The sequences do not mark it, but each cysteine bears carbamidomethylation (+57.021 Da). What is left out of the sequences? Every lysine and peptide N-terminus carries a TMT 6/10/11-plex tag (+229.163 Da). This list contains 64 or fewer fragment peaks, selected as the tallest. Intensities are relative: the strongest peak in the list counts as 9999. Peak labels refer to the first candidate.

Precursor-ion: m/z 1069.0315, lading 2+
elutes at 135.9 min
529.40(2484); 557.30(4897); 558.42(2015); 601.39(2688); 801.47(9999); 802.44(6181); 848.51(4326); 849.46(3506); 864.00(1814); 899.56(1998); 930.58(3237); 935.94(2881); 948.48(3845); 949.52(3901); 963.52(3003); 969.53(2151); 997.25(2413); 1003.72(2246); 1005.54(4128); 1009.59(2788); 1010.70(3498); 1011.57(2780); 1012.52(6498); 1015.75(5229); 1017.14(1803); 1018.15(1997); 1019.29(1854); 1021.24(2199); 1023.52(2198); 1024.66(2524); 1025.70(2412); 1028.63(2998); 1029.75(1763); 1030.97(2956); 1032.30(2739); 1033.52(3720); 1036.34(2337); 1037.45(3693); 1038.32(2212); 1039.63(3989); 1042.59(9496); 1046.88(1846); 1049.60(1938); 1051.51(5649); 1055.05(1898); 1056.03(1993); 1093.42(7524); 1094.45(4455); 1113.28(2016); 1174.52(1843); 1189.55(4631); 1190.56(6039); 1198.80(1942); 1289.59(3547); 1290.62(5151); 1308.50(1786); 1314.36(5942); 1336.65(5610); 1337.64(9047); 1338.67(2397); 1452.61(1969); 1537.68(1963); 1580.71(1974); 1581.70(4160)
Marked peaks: a3 = 529.40; b3 = 557.30; b3 iso1 = 558.42; y3 = 601.39; b5 = 801.47; b5 iso1 = 802.44; y5 or y12(2+) = 848.51; b6 = 948.48; y6 = 963.52; b8 = 1174.52; y8 = 1189.55; b9 = 1289.59; y9 = 1336.65; y11 = 1580.71
Proposed peptides:
#1 LVDEDFPEDCSPQK, high, 90%
Calculated monoisotopic mass: 2136.0451 Da; Precursor mass error: +1.6 ppm; Backbone bonds with an ion: 6 of 13; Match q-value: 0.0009; Protein match: RAB7A-interacting MON1-CCZ1 complex subunit 1 (Rimoc1, Q8BR90); Position in protein: 82-95; Species: Mus musculus; Precursor neutral mass: 2136.048 Da

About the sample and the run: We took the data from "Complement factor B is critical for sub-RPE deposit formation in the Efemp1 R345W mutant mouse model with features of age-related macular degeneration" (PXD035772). Organism of origin: Mus musculus. Proteins were subjected to digestion with trypsin. Peptides were fragmented with CID and the spectra were recorded on Orbitrap Fusion Lumos. Fragment tolerance: 0.5 m/z.